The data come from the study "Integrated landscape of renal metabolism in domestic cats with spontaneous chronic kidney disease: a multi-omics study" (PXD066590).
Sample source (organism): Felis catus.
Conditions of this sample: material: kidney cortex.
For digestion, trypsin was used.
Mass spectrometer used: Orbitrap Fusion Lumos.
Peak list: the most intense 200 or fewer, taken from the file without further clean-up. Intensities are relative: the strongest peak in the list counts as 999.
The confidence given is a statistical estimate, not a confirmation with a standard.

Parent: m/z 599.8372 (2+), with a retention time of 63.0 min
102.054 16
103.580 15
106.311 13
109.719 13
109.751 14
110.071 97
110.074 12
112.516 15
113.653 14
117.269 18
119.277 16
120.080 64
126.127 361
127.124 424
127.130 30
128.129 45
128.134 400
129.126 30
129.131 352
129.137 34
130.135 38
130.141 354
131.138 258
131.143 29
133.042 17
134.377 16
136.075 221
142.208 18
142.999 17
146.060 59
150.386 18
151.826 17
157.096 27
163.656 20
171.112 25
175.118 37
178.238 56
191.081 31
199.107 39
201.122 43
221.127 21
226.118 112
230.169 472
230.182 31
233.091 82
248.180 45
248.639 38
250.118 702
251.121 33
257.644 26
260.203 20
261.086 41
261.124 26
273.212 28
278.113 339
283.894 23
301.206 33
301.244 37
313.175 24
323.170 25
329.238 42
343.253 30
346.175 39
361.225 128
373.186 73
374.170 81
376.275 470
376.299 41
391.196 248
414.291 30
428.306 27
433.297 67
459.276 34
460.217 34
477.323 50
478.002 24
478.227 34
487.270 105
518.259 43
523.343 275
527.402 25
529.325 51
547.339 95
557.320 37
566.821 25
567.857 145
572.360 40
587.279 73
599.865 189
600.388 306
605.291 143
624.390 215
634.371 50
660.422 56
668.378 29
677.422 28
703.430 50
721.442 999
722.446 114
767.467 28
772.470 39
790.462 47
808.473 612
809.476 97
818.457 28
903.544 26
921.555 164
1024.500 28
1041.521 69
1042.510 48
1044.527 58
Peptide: NYLSPTFK[+229.1629]
Match confidence: secure
PTMs: a TMT 6/10/11-plex tag on K8; Chemical formula: C54[13C]4H88N11[15N]O15; Theoretical neutral mass: 1197.6597 Da; Error: +0.2 ppm; Cleavages seen: 6 of 7; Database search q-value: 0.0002
Peak annotations:
- 120.080: immonium F
- 126.127: tag reporter
- 127.124: tag reporter
- 127.130: tag reporter
- 128.129: tag reporter
- 128.134: tag reporter
- 129.126: tag reporter
- 129.131: tag reporter
- 129.137: tag reporter
- 130.135: tag reporter
- 130.141: tag reporter
- 131.138: tag reporter
- 131.143: tag reporter
- 136.075: immonium Y
- 171.112: PT-CO internal
- 199.107: PT internal
- 201.122: LS internal
- 230.169: tag ion
- 250.118: a2
- 251.121: a2 isotope
- 261.086: b2-NH3
- 278.113: b2
- 346.175: PTF internal
- 361.225: y4++
- 373.186: b3-H2O
- 374.170: b3-NH3
- 376.275: y1
- 391.196: b3
- 460.217: b4-H2O
- 478.227: b4
- 523.343: y2
- 624.390: y3
- 703.430: y4-H2O
- 721.442: y4
- 722.446: y4 isotope
- 790.462: y5-H2O
- 808.473: y5
- 809.476: y5 isotope
- 903.544: y6-H2O
- 921.555: y6